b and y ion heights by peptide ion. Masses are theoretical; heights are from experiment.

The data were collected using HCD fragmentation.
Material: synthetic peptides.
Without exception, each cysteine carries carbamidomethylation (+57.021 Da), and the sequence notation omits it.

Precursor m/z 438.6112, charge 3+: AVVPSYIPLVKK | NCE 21
147.113 1 y1
171.113 25 b2
270.181 9 b3
275.208 1 y2
292.710 7 y5²⁺
474.300 2 y8²⁺
522.826 100 y9²⁺
572.360 54 y10²⁺
584.413 19 y5
617.329 3 b6
621.895 1 y11²⁺
697.497 2 y6
860.560 4 y7
947.592 6 y8

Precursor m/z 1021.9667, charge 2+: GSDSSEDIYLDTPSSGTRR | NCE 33
175.119 14 y1
260.088 2 b3
347.120 2 b4
545.286 2 y10²⁺
626.818 12 y11²⁺
678.221 14 b7
683.360 100 y12²⁺
740.873 14 y13²⁺
760.406 8 y7
791.305 17 b8
848.910 2 y15²⁺
861.454 84 y8
892.427 82 y16²⁺
949.940 4 y17²⁺
954.369 8 b9
976.481 5 y9
1182.480 13 b11
1252.628 6 y11

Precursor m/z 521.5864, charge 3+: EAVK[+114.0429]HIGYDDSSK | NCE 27
147.113 11 y1
201.087 12 b2
234.145 6 y2
321.177 27 y3
436.204 17 y4
442.703 14 y8²⁺
511.233 25 y9²⁺
551.231 14 y5
632.302 52 y10²⁺
679.352 9 b5
681.836 52 y11²⁺
708.823 3 b12²⁺
714.294 22 y6
717.355 15 y12²⁺
771.316 100 y7
884.400 22 y8
1021.458 14 y9

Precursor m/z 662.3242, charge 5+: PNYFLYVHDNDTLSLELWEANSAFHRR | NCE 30
175.119 8 y1
212.103 15 b2
375.166 9 b3
425.211 2 y10³⁺
444.233 4 y7²⁺
479.752 27 y8²⁺
522.235 5 b4
544.273 45 y9²⁺
632.293 2 b10²⁺
635.319 5 b5
637.313 100 y10²⁺
689.807 12 b11²⁺
693.855 52 y11²⁺
740.331 13 b12²⁺
758.376 39 y12²⁺
796.873 4 b13²⁺
798.382 5 b6
814.918 10 y13²⁺
840.389 7 b14²⁺
858.434 17 y14²⁺
897.451 4 b7
961.452 2 b16²⁺

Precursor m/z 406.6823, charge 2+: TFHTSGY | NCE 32
182.081 100 y1
239.103 15 y2
386.182 30 b3
487.230 7 b4
564.241 5 y5
631.283 7 b6
711.310 3 y6

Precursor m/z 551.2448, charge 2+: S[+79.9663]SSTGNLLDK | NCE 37
147.113 58 y1
255.038 9 b2
262.140 100 y2
375.224 48 y3
488.308 20 y4
602.351 15 y5
659.372 75 y6
760.420 41 y7
847.452 8 y8

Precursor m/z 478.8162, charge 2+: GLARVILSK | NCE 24
147.113 59 y1
171.113 8 b2
234.145 100 y2
242.150 1 b3
305.705 6 b6²⁺
347.229 27 y3
362.247 5 b7²⁺
393.763 6 y7²⁺
398.251 5 b4
405.763 8 b8²⁺
460.313 4 y4
497.319 7 b5
559.381 2 y5
610.404 29 b6
715.482 2 y6
723.488 66 b7
786.520 5 y7
810.520 45 b8

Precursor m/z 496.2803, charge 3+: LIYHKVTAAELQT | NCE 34
120.066 100 y1
227.175 40 b2
248.124 3 y2
390.239 2 b3
428.258 4 b7²⁺
463.777 10 b8²⁺
499.295 22 b9²⁺
527.298 12 b4
563.816 34 b10²⁺
620.358 9 b11²⁺
655.393 11 b5
754.461 14 b6
855.509 7 b7
926.546 5 b8
997.583 12 b9
1126.625 24 b10
1239.710 3 b11

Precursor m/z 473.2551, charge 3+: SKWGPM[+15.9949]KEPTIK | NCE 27
147.113 13 y1
216.134 23 b2
260.197 4 y2
358.221 2 y6²⁺
361.245 1 y3
402.214 6 b3
458.297 19 y4
459.235 3 b4
480.265 16 y8²⁺
508.776 27 y9²⁺
529.260 1 b9²⁺
579.784 6 b10²⁺
587.340 6 y5
601.816 100 y10²⁺
636.326 4 b11²⁺
665.863 5 y11²⁺
703.323 1 b6
715.435 6 y6